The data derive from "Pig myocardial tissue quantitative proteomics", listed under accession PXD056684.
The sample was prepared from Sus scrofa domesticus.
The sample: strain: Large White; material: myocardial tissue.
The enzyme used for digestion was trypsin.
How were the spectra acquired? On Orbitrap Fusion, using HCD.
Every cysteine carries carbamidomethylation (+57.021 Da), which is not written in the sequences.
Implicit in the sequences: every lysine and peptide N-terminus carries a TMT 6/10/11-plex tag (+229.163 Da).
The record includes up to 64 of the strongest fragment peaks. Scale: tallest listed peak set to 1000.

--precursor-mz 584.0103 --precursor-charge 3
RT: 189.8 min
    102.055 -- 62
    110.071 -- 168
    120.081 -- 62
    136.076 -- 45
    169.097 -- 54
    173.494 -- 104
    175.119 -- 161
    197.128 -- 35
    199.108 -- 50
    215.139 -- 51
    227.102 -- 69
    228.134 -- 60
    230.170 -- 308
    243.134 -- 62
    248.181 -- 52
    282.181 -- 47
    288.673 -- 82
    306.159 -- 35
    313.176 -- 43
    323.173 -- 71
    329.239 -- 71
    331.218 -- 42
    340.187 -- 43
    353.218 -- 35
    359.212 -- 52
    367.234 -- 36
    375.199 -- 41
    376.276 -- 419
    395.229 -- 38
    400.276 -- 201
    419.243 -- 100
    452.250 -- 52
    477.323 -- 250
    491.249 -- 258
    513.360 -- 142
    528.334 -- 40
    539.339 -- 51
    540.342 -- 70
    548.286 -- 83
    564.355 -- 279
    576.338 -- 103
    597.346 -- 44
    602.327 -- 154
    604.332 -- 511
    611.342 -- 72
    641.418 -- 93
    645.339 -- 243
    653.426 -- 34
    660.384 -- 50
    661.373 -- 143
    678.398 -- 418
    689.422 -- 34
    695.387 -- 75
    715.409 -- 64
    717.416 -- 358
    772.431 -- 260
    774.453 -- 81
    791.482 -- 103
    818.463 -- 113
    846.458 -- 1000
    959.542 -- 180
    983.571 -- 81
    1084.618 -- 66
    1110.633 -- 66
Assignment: TCILEILNSTK
Confidence in the match: 99%
Molecular formula: C71[13C]8H138N16[15N]2O23S
Calculated monoisotopic mass: 1749.0112 Da
Error: -1.2 ppm
Matched intensity: 59%
Bond coverage: 10 of 10
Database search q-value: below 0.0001
Residues whose order the peaks leave open: none
Identified fragments:
376.276	y1 +K
477.323	y2 +T
564.355	y3 +S
678.398	y4 +N
791.482	y5 +L
331.218	b1 +T
491.249	b2 +C
604.332	b3 +I
717.416	b4 +L
846.458	b5 +E
959.542	b6 +I
660.384	y4-H2O
661.373	y4-NH3
774.453	y5-NH3
576.338	a3
689.422	a4
818.463	a5
215.139	int. LE-CO
228.134	int. LN
243.134	int. LE
102.055	Imm-E
230.170	whole tag
Probable co-eluting peptide: VAIQLNDTHPALAIPELMR [z=4] - y1 175.119, y2 306.159, b2 400.276, y3 419.243, b3 513.360, y4 548.286, b4 641.418, y5 645.339, b7 983.571, b8 1084.618, y10 1110.633